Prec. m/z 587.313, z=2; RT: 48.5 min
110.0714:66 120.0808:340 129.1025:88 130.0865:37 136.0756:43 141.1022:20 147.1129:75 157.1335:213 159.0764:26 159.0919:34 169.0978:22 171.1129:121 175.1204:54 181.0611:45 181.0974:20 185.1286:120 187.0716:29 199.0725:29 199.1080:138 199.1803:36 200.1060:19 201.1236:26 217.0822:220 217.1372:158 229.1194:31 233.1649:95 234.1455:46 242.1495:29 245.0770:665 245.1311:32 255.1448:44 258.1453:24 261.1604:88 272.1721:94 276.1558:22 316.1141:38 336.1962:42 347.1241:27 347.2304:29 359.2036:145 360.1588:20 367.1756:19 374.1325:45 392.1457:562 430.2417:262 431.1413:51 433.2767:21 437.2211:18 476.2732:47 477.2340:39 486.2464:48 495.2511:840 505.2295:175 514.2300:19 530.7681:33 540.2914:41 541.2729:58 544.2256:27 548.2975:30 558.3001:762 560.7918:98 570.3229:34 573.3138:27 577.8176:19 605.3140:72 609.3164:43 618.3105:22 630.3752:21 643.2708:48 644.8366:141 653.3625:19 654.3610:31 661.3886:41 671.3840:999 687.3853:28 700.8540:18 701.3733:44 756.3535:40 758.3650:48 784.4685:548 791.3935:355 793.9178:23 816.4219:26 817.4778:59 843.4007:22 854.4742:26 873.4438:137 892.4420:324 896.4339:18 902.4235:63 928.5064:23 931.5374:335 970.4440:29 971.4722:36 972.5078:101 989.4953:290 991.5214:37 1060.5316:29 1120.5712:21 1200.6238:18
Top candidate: LAPTWEELSK
Probability correct: 99%
Alternatives: none found
Elemental formula: C54H84N12O17 | Share of listed intensity explained: 26% | Backbone bonds with an ion: 9 of 9 | Protein: Thioredoxin domain-containing protein 5 (Txndc5, Q91W90) | Location: 341-350 | Organism: Mus musculus | Measured neutral mass: 1172.611 Da | Cleavage: one end was not made by the enzyme | Order not shown by the fragments: none
Peak annotations: y8(2+) (495.2511); y6 (791.3935); y7 (892.4420); y8 (989.4953); a2 (157.1335); b2 (185.1286); y1-18 (129.1025); y1 (147.1129); y5 (605.3140); y8-18(2+) (486.2464); int. PTWEE (643.2708); y4 (476.2732); y2 (234.1455); int. PTWEEL (756.3535); y1-17 (130.0865); immonium W (159.0919); y9(2+) (530.7681); y3 (347.2304); y9 (1060.5316); int. PTWE (514.2300)

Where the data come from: The sample material stems from Mus musculus. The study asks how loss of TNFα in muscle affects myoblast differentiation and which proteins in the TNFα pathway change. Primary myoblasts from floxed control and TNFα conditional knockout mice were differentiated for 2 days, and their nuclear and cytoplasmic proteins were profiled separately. Sample conditions: material: primary myoblasts; genotype: floxed control (Tnf flox); time: 2 days differentiation; extract: cytoplasmic protein fraction. Enzyme: trypsin. Fragmentation by HCD; spectra measured on Orbitrap Exploris 480.